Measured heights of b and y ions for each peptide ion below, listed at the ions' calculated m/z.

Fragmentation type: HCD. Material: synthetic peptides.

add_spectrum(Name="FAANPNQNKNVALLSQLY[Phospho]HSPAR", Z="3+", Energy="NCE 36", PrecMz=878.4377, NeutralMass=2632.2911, mass_to_charge=np.array([175.119, 219.113, 246.156, 284.154, 290.150, 343.209, 404.193, 405.668, 430.241, 462.210, 501.246, 550.268, 567.300, 569.756, 599.802, 615.289, 626.298, 635.320, 682.840, 718.358, 743.347, 767.893, 810.329, 824.914, 857.390, 888.961, 923.414, 945.983, 985.485, 1051.472, 1099.528, 1115.560, 1138.504, 1172.582, 1198.596, 1251.588, 1269.633, 1364.672, 1435.709, 1534.778, 1648.821]), ab=np.array([210, 999, 30, 80, 360, 420, 200, 70, 470, 70, 40, 90, 450, 240, 30, 20, 120, 30, 90, 90, 40, 50, 559, 60, 30, 60, 490, 50, 30, 50, 50, 120, 849, 40, 30, 360, 40, 200, 190, 70, 50]), ann=["y1", "b2", "y2", "y5^2+", "b3", "y3", "b4", "y6^2+", "y4", "y7^2+", "b5", "b10^2+", "y5", "y9^2+", "b11^2+", "b6", "y10^2+", "b12^2+", "y11^2+", "y12^2+", "b7", "y13^2+", "y6", "y14^2+", "b8", "y15^2+", "y7", "y16^2+", "b9", "y8", "b10", "y19^2+", "y9", "y20^2+", "b11", "y10", "b12", "y11", "y12", "y13", "y14"])

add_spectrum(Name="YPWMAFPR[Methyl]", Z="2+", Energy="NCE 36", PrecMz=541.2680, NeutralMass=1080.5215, mass_to_charge=np.array([189.135, 261.123, 286.187, 433.256, 459.736, 504.293, 635.333, 821.413, 918.465]), ab=np.array([220, 100, 40, 140, 40, 519, 999, 899, 130]), ann=["y1", "b2", "y2", "y3", "y7^2+", "y4", "y5", "y6", "y7"])

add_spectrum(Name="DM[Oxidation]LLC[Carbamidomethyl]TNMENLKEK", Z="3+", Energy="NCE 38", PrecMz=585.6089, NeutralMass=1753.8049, mass_to_charge=np.array([147.113, 263.070, 276.155, 376.154, 404.250, 489.238, 503.255, 517.334, 553.779, 631.377, 633.794, 649.268, 690.336, 760.420, 891.460, 1005.503, 1106.551, 1266.582]), ab=np.array([320, 999, 170, 370, 250, 100, 30, 140, 40, 250, 120, 30, 90, 270, 180, 160, 200, 110]), ann=["y1", "b2", "y2", "b3", "y3", "b4", "y8^2+", "y4", "y9^2+", "y5", "y10^2+", "b5", "y11^2+", "y6", "y7", "y8", "y9", "y10"])

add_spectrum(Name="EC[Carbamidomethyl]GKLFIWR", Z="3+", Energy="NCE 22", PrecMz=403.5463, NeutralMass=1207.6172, mass_to_charge=np.array([175.119, 181.103, 237.645, 290.081, 311.179, 361.198, 367.721, 431.769, 460.279, 474.282, 540.295, 621.351, 734.435]), ab=np.array([70, 20, 150, 20, 80, 999, 20, 40, 569, 849, 150, 200, 90]), ann=["y1", "y2^2+", "y3^2+", "b2", "y4^2+", "y2", "y5^2+", "y6^2+", "y7^2+", "y3", "y8^2+", "y4", "y5"])

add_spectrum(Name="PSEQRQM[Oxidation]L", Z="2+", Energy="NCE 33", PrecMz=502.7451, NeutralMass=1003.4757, mass_to_charge=np.array([132.102, 185.092, 363.680, 437.198, 563.297, 598.294, 691.356, 726.353, 820.398, 907.430]), ab=np.array([50, 280, 60, 130, 80, 80, 250, 70, 330, 999]), ann=["y1", "b2", "b6^2+", "b7^2+", "y4", "b5", "y5", "b6", "y6", "y7"])

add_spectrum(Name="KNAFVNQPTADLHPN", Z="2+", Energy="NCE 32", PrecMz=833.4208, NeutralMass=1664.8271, mass_to_charge=np.array([133.061, 230.114, 243.145, 314.182, 367.172, 461.251, 480.257, 560.319, 593.796, 595.283, 666.321, 674.362, 718.868, 767.368, 802.421, 864.421, 992.480, 1071.558, 1106.522, 1186.585, 1205.591, 1299.669, 1352.659, 1423.696, 1436.728, 1537.739]), ab=np.array([30, 999, 90, 90, 190, 100, 160, 190, 30, 50, 40, 60, 120, 50, 180, 420, 30, 20, 200, 190, 110, 200, 60, 50, 180, 20]), ann=["y1", "y2", "b2", "b3", "y3", "b4", "y4", "b5", "b11^2+", "y5", "y6", "b6", "b13^2+", "y7", "b7", "y8", "y9", "b10", "y10", "b11", "y11", "b12", "y12", "y13", "b13", "y14"])

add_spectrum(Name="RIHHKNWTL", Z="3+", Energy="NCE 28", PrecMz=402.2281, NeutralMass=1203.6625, mass_to_charge=np.array([132.102, 204.129, 233.150, 270.192, 272.659, 336.706, 393.728, 399.716, 407.251, 486.767, 537.291, 544.310, 661.367, 672.405, 786.448, 798.426]), ab=np.array([749, 100, 310, 170, 90, 240, 410, 210, 999, 390, 539, 539, 100, 220, 60, 40]), ann=["y1", "b3^2+", "y2", "b2", "b4^2+", "b5^2+", "b6^2+", "y6^2+", "b3", "b7^2+", "b8^2+", "b4", "y5", "b5", "b6", "y6"])

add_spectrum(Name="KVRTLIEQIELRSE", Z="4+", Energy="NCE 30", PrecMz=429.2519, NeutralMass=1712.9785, mass_to_charge=np.array([148.060, 235.092, 299.705, 356.247, 373.706, 384.272, 391.194, 420.769, 484.798, 504.278, 541.340, 598.404, 633.320, 711.488, 746.404, 840.530, 968.589]), ab=np.array([30, 40, 20, 220, 20, 20, 140, 400, 999, 959, 140, 50, 899, 100, 80, 100, 60]), ann=["y1", "y2", "b5^2+", "b6^2+", "y6^2+", "b3", "y3", "b7^2+", "b8^2+", "y4", "b9^2+", "b5", "y5", "b6", "y6", "b7", "b8"])

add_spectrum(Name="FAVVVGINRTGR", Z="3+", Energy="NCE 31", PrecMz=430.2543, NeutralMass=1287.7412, mass_to_charge=np.array([175.119, 219.113, 318.181, 333.188, 358.712, 387.222, 436.757, 486.291, 535.825, 571.344, 773.438, 872.506]), ab=np.array([50, 340, 70, 20, 10, 180, 519, 749, 999, 450, 20, 10]), ann=["y1", "b2", "b3", "y3", "y6^2+", "y7^2+", "y8^2+", "y9^2+", "y10^2+", "y11^2+", "y7", "y8"])